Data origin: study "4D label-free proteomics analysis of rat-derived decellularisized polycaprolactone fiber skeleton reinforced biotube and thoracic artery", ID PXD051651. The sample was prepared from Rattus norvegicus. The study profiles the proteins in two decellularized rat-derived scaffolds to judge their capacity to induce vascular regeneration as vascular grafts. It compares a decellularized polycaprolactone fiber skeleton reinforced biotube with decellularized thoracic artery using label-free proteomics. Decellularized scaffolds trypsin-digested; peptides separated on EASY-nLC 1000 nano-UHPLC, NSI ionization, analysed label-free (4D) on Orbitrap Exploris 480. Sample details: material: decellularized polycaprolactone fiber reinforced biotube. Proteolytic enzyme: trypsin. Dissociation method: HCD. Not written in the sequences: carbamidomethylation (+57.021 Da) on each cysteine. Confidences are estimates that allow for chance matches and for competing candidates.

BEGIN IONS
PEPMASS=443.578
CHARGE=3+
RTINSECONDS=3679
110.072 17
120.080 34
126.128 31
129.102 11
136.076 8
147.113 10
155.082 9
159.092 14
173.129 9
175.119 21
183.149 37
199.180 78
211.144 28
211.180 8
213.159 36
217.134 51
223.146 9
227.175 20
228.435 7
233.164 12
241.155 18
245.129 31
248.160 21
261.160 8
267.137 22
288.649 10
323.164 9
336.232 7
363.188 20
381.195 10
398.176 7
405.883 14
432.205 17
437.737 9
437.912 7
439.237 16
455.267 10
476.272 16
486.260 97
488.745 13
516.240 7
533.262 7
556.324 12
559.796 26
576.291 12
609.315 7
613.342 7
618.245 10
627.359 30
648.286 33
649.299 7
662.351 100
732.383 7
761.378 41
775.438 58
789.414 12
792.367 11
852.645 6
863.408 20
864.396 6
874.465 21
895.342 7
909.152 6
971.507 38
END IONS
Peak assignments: 175.119 is y1+, 533.262 is y4+, 267.137 is y4++, 648.286 is y5+, 761.378 is y6+, 381.195 is y6++, 874.465 is y7+, 437.737 is y7++, 971.507 is y8+, 486.260 is y8++, 559.796 is y9++, 405.883 is y10+++, 211.144 is b2+, 455.267 is b4+, 516.240 is y4-NH3+, 183.149 is a2+, 437.912 is parent-NH3+++, 120.080 is F immonium
Proposed peptide: LPFPIIDDKDR (confidence 99%)
Formula: C61H97N15O18 | Calculated mass: 1327.7136 Da | Bond coverage: 8 of 10 | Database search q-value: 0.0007 | From protein: Peroxiredoxin-6 (Prdx6, O35244) | Measured neutral mass: 1327.712 Da